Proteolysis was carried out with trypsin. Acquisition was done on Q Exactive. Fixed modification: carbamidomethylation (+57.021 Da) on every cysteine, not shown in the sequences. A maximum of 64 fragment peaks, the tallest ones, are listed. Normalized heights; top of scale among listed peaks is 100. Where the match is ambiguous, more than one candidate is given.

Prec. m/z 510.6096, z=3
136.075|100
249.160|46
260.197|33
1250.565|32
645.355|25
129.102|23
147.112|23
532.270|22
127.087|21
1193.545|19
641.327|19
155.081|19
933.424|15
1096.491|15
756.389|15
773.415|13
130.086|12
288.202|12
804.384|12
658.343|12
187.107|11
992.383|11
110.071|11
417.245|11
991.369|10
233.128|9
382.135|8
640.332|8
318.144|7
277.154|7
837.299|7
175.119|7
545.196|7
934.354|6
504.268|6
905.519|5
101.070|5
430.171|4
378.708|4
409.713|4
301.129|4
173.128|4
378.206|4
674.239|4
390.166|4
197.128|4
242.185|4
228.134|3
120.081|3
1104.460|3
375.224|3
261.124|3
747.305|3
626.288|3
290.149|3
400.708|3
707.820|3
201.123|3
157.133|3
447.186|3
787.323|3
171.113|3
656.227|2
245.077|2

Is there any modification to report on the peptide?
No reportable modification.

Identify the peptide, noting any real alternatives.
KIEEASVQIDELR
Conf.: high

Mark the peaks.
101.070 (imm(Q)) | 175.119 (y(1)) | 242.185 (b(2)) | 277.154 (b(5)-H2O^2+) | 288.202 (y(2)) | 378.206 (y(6)-H2O^2+) | 417.245 (y(3)) | 532.270 (y(4)) | 640.332 (b(6)-H2O) | 645.355 (y(5)) | 658.343 (b(6)) | 756.389 (y(6)-NH3) | 773.415 (y(6))
Apparently also in the isolation window: LYGPYEYHEDIK, charge 3, m/z 509.58; its peaks: 147.112 (y(1)) | 260.197 (y(2)) | 375.224 (y(3)) | 504.268 (y(4)) | 641.327 (y(5)) | 804.384 (y(6)) | 933.424 (y(7)) | 1096.491 (y(8)) | 1193.545 (y(9)) | 1250.565 (y(10))